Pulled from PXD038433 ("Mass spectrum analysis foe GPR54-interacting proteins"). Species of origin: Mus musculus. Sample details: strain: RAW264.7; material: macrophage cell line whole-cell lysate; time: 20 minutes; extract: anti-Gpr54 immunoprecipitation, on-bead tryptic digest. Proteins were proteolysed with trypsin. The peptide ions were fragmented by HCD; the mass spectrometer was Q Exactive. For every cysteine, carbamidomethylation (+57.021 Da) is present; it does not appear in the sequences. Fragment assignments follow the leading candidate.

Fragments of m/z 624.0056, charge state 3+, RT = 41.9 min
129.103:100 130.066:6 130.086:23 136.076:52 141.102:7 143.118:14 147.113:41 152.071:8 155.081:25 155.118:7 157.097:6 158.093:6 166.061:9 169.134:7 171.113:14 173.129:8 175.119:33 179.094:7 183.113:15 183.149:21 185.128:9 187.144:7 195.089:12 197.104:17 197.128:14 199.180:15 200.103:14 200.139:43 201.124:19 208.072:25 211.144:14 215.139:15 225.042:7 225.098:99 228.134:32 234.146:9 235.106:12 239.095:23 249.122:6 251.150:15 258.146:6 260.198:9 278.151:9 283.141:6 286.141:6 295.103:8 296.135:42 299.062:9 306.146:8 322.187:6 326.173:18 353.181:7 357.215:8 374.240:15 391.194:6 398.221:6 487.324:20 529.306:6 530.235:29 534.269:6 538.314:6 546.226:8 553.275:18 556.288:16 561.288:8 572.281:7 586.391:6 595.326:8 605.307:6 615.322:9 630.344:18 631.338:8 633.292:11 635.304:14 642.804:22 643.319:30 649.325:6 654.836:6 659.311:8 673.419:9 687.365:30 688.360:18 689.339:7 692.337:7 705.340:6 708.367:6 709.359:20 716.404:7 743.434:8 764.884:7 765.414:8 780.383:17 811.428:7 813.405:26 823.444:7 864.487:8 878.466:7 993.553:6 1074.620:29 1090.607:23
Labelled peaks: y1 (147.113), y2 (260.198), y3 (374.240), y4 (487.324), y5 (586.391), y7 (864.487), y9 (1090.607), y14++ (823.444), b2 (225.098), b3 (296.135), b5 (530.235), b6 (643.319), b7 (780.383), b11++ (642.804), b12++ (692.337), y1-H2O (129.103), y1-NH3 (130.086), y3-NH3 (357.215), a2 (197.104), a6 (615.322), internal AYA (306.146), internal AIH (322.187), immonium Y (136.076)
Call: SHAYAIHP[+15.9949]LDYVLNLK [60%]